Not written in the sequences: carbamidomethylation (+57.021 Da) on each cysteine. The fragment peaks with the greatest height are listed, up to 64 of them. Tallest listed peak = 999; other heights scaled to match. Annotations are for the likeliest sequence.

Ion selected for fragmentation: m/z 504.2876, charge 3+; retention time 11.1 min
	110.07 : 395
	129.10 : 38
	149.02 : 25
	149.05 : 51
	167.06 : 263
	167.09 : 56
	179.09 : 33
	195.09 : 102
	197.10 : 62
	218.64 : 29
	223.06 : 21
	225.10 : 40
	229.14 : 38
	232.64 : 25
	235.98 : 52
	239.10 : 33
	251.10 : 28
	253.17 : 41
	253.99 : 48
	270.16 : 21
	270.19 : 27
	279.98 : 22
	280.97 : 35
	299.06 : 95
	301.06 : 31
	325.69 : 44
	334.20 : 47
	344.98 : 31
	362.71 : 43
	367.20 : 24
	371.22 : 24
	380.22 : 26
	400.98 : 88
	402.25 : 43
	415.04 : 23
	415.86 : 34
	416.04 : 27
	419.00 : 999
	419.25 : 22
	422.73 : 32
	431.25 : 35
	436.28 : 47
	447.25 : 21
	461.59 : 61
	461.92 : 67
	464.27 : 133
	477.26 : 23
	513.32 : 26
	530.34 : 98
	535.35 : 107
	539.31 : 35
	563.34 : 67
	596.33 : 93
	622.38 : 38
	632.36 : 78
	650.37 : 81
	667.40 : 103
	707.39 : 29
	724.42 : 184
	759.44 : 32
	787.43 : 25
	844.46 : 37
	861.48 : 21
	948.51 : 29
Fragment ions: 530.34 [y5], 667.40 [y6], 334.20 [y6++], 724.42 [y7], 362.71 [y7++], 861.48 [y8], 431.25 [y8++], 948.51 [y9], 270.19 [b2], 464.27 [b4], 232.64 [b4++], 563.34 [b5], 650.37 [b6], 325.69 [b6++], 787.43 [b7], 844.46 [b8], 422.73 [b8++], 129.10 [y1-H2O], 513.32 [y5-NH3], 707.39 [y7-NH3], 253.17 [b2-NH3], 447.25 [b4-NH3], 632.36 [b6-H2O], 436.28 [a4], 535.35 [a5], 622.38 [a6], 759.44 [a7], 110.07 [immonium H]
First choice: LRGHVSHGHGRIGK - 0.99
PTMs: none
Molecular formula: C64H107N27O16
Precursor error: +1.4 ppm
Share of listed intensity explained: 41%
Protein match: Large ribosomal subunit protein uL15 (RPL27A, P46776)
Taxon: Homo sapiens
Measured neutral mass: 1509.841 Da
Stretches of unproven order: L1-R2, G3-H4, G10-K14

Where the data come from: Origin (species): Homo sapiens. For these spectra the fragmentation method was HCD.